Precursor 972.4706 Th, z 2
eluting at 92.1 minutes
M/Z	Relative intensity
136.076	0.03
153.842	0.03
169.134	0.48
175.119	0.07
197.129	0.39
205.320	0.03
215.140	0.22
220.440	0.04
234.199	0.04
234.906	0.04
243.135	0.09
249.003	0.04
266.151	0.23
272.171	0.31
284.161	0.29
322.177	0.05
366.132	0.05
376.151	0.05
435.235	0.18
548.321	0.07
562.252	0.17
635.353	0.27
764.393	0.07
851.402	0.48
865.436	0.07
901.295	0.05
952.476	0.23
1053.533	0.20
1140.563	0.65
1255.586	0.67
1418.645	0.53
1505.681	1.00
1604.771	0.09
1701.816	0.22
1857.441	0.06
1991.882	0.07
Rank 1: ELPVSYDSTSTESLYPR, confident, 99%
Formula: C85H130N20O32; Calculated monoisotopic mass: 1942.9160 Da; Precursor error: +5.5 ppm; Backbone bonds with an ion: 14 of 16; Protein: Linker for activation of T-cells family member 1 (Lat, O54957); Organism: Mus musculus; Precursor neutral mass: 1942.927 Da; Order taken from the database: E1-L2, P3-V4
Fragment matches: y(13) at 1505.681, y(11) at 1255.586, y(10) at 1140.563, y(12) at 1418.645, y(15)++ at 851.402, internal PV-CO at 169.134, internal PV at 197.129, y(2) at 272.171, internal PVS at 284.161, y(5) at 635.353, y(8) at 952.476, internal PVS-H2O at 266.151, y(15) at 1701.816, a(2) at 215.140, y(9) at 1053.533, y(3) at 435.235, internal PVSYD at 562.252, b(2) at 243.135, y(7) at 865.436, y(4) at 548.321, y(6) at 764.393, y(1) at 175.119, b(3)-H2O at 322.177, internal SYD at 366.132, imm. Y at 136.076

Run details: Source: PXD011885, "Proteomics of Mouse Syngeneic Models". The material is from Mus musculus. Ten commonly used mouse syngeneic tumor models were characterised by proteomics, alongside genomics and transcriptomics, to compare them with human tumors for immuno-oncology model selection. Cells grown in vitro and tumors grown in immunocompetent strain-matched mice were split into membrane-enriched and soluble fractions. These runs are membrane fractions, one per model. Proteins were cut into peptides with trypsin. Which instrument and fragmentation? Q Exactive and HCD.